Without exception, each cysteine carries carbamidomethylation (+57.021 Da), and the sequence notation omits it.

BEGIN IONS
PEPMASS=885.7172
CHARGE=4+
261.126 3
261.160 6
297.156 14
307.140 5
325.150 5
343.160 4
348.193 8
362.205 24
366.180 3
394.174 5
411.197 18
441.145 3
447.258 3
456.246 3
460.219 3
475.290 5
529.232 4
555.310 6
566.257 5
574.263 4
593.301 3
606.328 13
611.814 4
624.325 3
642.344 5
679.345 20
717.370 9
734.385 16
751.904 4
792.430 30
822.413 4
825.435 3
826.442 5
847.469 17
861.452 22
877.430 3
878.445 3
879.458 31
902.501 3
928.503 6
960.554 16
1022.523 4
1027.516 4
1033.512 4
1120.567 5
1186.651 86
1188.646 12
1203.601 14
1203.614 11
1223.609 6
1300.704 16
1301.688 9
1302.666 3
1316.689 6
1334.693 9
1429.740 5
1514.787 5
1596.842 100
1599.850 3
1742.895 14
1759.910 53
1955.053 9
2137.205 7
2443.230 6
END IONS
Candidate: VHEAELLSPGSTLVSFIYPAQNPELLQMLSQK
ID confidence: almost certain
Next best: -
Formula: C160H255N39O49S; Monoisotopic mass: 3538.8382 Da; Intensity explained: 79%; Bond coverage: 17 of 31; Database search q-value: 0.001; Observed mass: 3538.840 Da
Labelled peaks:
362.205 y3
475.290 y4
606.328 y5
734.385 y6
847.469 y7
960.554 y8
1186.651 y10
1300.704 y11
1596.842 y14
1759.910 y15
366.180 b3
566.257 b5
679.345 b6
792.430 b7
879.458 b8
1120.567 b11
1334.693 b13
717.370 y6-NH3
642.344 y11-NH3++
1742.895 y15-NH3
861.452 b8-H2O
1203.601 b12-H2O
1316.689 b13-H2O
751.904 b15-H2O++
825.435 b16-H2O++
261.160 int FI
297.156 int PAQ
343.160 int PGST
348.193 int SFI
411.197 int PAQN
447.258 int LVSF
456.246 int PGSTL
460.219 int YPAQ
555.310 int PGSTLV

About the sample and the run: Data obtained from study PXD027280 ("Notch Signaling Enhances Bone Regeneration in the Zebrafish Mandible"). Taxon: Danio rerio. Recorded for this sample: material: regenerating mandible tissue. Peptides were produced with trypsin as the protease. Which instrument? Q Exactive HF. Charge deconvolution was applied to those fragments whose charge was readable.